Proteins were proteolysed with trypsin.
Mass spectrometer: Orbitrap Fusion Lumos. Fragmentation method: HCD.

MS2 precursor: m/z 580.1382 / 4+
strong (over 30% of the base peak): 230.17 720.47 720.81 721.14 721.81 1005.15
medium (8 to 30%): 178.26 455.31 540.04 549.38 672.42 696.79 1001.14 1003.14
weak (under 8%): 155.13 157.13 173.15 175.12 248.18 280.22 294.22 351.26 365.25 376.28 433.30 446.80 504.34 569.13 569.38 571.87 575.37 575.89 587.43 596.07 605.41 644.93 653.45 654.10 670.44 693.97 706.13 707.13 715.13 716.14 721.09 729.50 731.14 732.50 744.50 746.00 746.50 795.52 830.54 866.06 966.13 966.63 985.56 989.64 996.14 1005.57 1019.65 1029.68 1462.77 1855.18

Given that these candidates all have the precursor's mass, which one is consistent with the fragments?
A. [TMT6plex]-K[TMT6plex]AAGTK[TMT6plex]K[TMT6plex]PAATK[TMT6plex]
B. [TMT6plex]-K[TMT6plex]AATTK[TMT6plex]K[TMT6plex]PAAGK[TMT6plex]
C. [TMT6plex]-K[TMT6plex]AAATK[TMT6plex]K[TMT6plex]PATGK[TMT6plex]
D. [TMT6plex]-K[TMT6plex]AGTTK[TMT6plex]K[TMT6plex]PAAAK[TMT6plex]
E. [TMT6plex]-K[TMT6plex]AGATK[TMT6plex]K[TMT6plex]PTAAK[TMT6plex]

B

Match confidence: confident, 99%
Fragment matches:
| m/z | ion |
|---|---|
| 230.17 | whole tag |
| 294.22 | b1++ |
| 365.25 | b3++ |
| 376.28 | y1 |
| 433.30 | y2 |
| 504.34 | y3 |
| 549.38 | b7+++ |
| 575.37 | y4 |
| 575.89 | parent-NH3++++ |
| 587.43 | b1 |
| 605.41 | b9+++ |
| 644.93 | b6++ |
| 672.42 | y5 |
| 693.97 | y7++ |
| 729.50 | b3 |
| 744.50 | y8++ |
| 830.54 | b4 |
| 866.06 | y11++ |
| 1029.68 | y6 |